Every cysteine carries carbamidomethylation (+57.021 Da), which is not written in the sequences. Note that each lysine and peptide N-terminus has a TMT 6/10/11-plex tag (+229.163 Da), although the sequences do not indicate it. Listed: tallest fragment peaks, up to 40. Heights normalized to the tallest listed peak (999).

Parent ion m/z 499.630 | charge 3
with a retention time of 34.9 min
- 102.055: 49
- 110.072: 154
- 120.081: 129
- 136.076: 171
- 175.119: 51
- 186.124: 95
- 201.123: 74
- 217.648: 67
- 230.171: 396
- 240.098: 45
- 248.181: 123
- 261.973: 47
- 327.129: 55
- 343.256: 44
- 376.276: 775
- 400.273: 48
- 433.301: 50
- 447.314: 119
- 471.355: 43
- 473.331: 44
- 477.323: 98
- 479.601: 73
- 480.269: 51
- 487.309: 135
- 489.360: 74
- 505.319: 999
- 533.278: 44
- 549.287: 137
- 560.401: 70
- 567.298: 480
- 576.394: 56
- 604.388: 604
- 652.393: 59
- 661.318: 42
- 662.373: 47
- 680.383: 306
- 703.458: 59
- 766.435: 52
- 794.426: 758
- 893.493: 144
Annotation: 376.276 (y1+ +K), 505.319 (y2+ +E), 604.388 (y3+ +V), 703.458 (y4+ +V), 480.269 (b2+ +YS), 567.298 (b3+ +S), 680.383 (b4+ +I), 794.426 (b5+ +N), 893.493 (b6+ +V), 487.309 (y2-H2O+), 549.287 (b3-H2O+), 662.373 (b4-H2O+), 766.435 (a5+), 201.123 (internal SI), 102.055 (imm(E)), 136.076 (imm(Y)), 230.171 (tag ion)
Matches:
  YSSINVVEK | near certain, 99%
Theoretical neutral mass: 1495.8652 Da
Bonds covered: 7 of 8
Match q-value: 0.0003
Species: Rattus norvegicus
Measured neutral mass: 1495.868 Da
Residues the ladder does not order: Y1-S2

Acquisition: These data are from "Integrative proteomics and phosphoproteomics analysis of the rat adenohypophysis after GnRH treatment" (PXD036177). The material is from Rattus norvegicus. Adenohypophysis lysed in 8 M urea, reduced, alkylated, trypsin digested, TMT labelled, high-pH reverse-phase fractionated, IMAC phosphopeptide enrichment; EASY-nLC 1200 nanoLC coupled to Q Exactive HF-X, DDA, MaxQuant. Sample details: material: adenohypophysis; multiplexed conditions: negative control and GnRH (gonadorelin) treated. Protein digestion was performed with trypsin. Frag. method: HCD.